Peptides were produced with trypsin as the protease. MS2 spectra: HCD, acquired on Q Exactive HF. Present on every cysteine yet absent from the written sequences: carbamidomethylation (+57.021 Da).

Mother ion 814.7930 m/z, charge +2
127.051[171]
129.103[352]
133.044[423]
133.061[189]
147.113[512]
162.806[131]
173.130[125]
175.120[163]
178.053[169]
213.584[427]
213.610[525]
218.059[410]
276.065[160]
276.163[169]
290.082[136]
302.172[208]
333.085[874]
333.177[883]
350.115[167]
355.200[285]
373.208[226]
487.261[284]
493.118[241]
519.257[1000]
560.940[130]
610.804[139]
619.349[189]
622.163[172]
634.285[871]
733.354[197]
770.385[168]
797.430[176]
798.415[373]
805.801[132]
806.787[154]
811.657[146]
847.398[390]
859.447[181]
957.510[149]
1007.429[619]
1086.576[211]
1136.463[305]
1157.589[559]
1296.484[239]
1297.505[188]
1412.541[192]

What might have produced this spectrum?
1. CGDCECNVDWGEK (prob. 99%)

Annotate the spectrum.
mz,ion
147.113,y1 +K
333.177,y3 +GE
519.257,y4 +W
634.285,y5 +D
733.354,y6 +V
847.398,y7 +N
1007.429,y8 +C
1136.463,y9 +E
218.059,b2 +CG
333.085,b3 +D
493.118,b4 +C
622.163,b5 +E
129.103,y1-H2O
133.044,a1
276.065,int. DC
290.082,int. CE

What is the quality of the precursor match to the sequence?
The deviation from the calculated m/z of 814.7923 is +0.8 ppm.